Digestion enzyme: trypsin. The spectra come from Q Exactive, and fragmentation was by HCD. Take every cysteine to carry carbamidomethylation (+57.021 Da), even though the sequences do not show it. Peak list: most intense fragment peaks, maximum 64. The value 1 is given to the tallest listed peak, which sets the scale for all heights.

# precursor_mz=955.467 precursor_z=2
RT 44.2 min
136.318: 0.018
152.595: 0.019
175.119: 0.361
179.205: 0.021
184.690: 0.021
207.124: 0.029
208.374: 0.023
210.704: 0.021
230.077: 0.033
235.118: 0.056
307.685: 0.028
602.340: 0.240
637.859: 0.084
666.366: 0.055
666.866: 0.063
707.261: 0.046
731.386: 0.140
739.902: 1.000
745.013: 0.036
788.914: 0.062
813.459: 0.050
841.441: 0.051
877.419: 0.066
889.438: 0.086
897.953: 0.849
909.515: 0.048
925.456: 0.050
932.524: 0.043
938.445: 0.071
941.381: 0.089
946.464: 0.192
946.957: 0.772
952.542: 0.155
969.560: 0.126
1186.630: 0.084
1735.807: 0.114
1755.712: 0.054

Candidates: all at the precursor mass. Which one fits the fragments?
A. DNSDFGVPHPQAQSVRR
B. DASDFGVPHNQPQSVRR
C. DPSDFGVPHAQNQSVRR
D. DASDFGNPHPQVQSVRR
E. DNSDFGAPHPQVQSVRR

Option E: DNSDFGAPHPQVQSVRR. b and y ions matched: 7 for A, 3 for B, 3 for C, 7 for D and 11 for E.

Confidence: very strong
Fragment matches:
m/z 175.119: y1+
m/z 207.124: int(PH-CO)
m/z 230.077: b2+
m/z 235.118: int(PH)
m/z 602.340: y10++
m/z 637.859: y11++
m/z 666.366: y12++
m/z 666.866: y12++ isotope
m/z 707.261: b7+
m/z 731.386: y13-NH3++
m/z 739.902: y13++
m/z 889.438: y16-NH3++
m/z 897.953: y16++
m/z 941.381: b9+
m/z 946.464: p-H2O++
m/z 946.957: p-NH3++
m/z 952.542: y8-NH3+
m/z 969.560: y8+
m/z 1186.630: y10-NH3+
m/z 1735.807: b16+